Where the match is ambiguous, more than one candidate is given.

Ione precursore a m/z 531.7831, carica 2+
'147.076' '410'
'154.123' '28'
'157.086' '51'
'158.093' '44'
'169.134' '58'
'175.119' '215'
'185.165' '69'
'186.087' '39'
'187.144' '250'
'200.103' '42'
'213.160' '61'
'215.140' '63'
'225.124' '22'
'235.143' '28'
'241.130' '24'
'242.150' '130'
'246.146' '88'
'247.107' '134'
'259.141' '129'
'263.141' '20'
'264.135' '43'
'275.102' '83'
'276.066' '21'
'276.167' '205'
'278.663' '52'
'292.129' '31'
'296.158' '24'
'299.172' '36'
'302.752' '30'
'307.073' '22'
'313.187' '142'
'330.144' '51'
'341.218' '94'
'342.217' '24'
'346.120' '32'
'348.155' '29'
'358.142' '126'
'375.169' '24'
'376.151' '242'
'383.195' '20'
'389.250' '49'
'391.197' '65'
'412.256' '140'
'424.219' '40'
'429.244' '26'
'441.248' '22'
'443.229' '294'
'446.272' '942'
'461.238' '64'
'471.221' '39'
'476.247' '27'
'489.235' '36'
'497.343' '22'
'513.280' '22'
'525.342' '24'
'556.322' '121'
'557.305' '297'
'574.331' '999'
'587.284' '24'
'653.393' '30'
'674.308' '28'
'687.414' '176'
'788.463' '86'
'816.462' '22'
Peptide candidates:
  [Gln->pyro-Glu]-QYTIQGLTR | firm
Chemical formula: C47H75N13O15
Neutral mass: 1061.552 Da
Assignments: y(5) at 574.331; y(4) at 446.272; y(5)-NH3 at 557.305; TI-CO internal at 187.144; b(3) at 376.151; y(1) at 175.119; y(2) at 276.167; y(6) at 687.414; IQGL internal at 412.256; a(2) at 247.107; IQ internal at 242.150; y(2)-NH3 at 259.141; b(3)-H2O at 358.142; y(5)-H2O at 556.322; y(7) at 788.463; b(2) at 275.102; a(4) at 461.238; TI internal at 215.140; y(5)-H2O^2 at 278.663; y(3) at 389.250; y(1)-NH3 at 158.093; QG internal at 186.087; b(4)-H2O at 471.221; b(4) at 489.235; IQG internal at 299.172; a(3) at 348.155; b(6) at 674.308; y(4)-NH3 at 429.244

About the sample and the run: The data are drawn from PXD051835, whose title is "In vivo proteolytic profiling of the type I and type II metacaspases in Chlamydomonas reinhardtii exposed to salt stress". This one is from Chlamydomonas reinhardtii. The sample: material: cells; extract: N-terminal peptides enriched by strong cation exchange; mix: wild type (light label) and metacaspase mutant (heavy label). Peptides were generated by digestion with trypsin. Note that the data were acquired on Q Exactive HF with HCD fragmentation.